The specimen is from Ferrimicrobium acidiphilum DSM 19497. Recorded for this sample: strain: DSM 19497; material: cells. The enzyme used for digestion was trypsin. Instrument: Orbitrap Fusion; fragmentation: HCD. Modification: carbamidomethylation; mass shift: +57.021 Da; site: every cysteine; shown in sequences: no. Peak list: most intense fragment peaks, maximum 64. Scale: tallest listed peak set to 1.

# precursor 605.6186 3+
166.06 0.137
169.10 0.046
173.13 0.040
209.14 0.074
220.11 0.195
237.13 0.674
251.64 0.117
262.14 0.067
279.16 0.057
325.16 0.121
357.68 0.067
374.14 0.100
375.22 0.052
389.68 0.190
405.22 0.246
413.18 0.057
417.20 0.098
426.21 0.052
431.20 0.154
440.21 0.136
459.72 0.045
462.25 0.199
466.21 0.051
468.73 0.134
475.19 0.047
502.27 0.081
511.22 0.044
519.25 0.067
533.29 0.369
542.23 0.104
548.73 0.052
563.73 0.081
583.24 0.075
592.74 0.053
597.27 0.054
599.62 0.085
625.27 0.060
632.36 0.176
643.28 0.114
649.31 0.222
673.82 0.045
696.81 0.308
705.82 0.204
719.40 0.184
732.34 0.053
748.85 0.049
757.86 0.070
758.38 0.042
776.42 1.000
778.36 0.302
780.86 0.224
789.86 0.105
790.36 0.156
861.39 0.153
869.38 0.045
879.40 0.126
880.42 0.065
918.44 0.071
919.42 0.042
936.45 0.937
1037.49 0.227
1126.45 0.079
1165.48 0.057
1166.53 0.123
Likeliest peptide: VHPAPM[Oxidation]ETCGSVASLDK
Reliability: firm, 99%
Alternative assignments: nothing close
Mods: oxidation on M6
Chemical formula: C75H123N21O27S2
Monoisotopic mass: 1813.8339 Da
Mass error: +0.1 ppm
Share of listed intensity explained: 87%
Backbone bonds with an ion: 13 of 16
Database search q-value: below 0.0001
Protein's organism: Ferrimicrobium acidiphilum
Residues the ladder does not order: V1-H2, P3-A4, D16-K17
Fragment annotation: 262.14 (y(2)+), 375.22 (y(3)+), 462.25 (y(4)+), 533.29 (y(5)+), 632.36 (y(6)+), 719.40 (y(7)+), 776.42 (y(8)+), 936.45 (y(9)+), 468.73 (y(9)++), 1037.49 (y(10)+), 519.25 (y(10)++), 1166.53 (y(11)+), 705.82 (y(13)++), 789.86 (y(15)++), 237.13 (b(2)+), 405.22 (b(4)+), 502.27 (b(5)+), 251.64 (b(5)++), 649.31 (b(6)+), 325.16 (b(6)++), 778.36 (b(7)+), 389.68 (b(7)++), 879.40 (b(8)+), 440.21 (b(8)++), 548.73 (b(10)++), 918.44 (y(9)-H2O+), 919.42 (y(9)-NH3+), 459.72 (y(9)-H2O++), 673.82 (y(13)-CH4SO++), 696.81 (y(13)-H2O++), 732.34 (y(14)-H2O++), 757.86 (y(15)-CH4SO++), 780.86 (y(15)-H2O++), 861.39 (b(8)-H2O+), 431.20 (b(8)-H2O++), 511.22 (b(9)-H2O++), 1165.48 (b(11)-H2O+), 583.24 (b(11)-H2O++), 209.14 (a(2)+), 599.62 (prec-H2O+++), 169.10 (PA internal), 374.14 (PM[Oxidation]E internal), 413.18 (PAPM[Oxidation] internal), 542.23 (PAPM[Oxidation]E internal), 643.28 (PAPM[Oxidation]ET internal), 790.36 (y(15)++ M+1)